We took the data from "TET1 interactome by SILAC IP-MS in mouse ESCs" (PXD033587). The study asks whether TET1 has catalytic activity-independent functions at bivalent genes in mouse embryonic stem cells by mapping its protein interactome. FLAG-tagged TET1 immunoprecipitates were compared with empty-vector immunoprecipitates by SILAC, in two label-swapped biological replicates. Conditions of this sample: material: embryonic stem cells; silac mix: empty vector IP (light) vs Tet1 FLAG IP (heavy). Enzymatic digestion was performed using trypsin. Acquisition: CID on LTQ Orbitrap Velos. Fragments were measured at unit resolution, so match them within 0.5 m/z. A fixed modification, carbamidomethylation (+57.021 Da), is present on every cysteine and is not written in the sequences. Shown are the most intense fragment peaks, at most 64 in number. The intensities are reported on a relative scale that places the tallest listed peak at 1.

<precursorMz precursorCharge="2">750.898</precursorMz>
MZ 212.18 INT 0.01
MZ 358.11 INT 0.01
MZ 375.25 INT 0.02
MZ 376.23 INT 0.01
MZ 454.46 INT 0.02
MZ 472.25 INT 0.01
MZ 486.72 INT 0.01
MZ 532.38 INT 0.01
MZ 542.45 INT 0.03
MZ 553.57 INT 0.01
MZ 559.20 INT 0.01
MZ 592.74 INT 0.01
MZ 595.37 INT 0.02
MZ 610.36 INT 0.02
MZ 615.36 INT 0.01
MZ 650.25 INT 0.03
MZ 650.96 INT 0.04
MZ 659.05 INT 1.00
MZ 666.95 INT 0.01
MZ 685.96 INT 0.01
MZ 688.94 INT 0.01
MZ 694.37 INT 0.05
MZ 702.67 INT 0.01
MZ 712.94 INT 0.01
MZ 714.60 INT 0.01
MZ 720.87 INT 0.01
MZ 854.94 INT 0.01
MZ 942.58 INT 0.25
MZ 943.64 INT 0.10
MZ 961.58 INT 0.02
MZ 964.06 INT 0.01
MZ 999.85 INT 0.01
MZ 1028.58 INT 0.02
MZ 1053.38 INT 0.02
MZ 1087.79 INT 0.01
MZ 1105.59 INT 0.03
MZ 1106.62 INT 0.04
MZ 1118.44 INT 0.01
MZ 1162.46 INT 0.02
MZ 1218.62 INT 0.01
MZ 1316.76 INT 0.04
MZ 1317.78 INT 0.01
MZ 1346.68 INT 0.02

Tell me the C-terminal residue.
Lysine [K].

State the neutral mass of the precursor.
M = (m/z − 1.00728) × 2 = 1499.781 Da.

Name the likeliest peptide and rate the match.
1. LAPNYPLHNYYK[Label:13C(6)15N(2)] (confidence 99%)

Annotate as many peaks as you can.
595.37 [y4], 942.58 [y7], 1105.59 [y8], 610.36 [y9++], 1316.76 [y10], 659.05 [y10++], 694.37 [y11++], 1346.68 [b11], 542.45 [b5-NH3], 943.64 [y7 isotope], 1317.78 [y10 isotope]

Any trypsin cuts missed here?
None were missed.

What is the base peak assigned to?
The ion at m/z 659.05 is y10++, corresponding to the last 10 residues (PNYPLHNYYK), charge 2+.

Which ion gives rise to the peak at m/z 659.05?
Identity of m/z 659.05: y10++ - the last 10 residues (PNYPLHNYYK), charge 2+.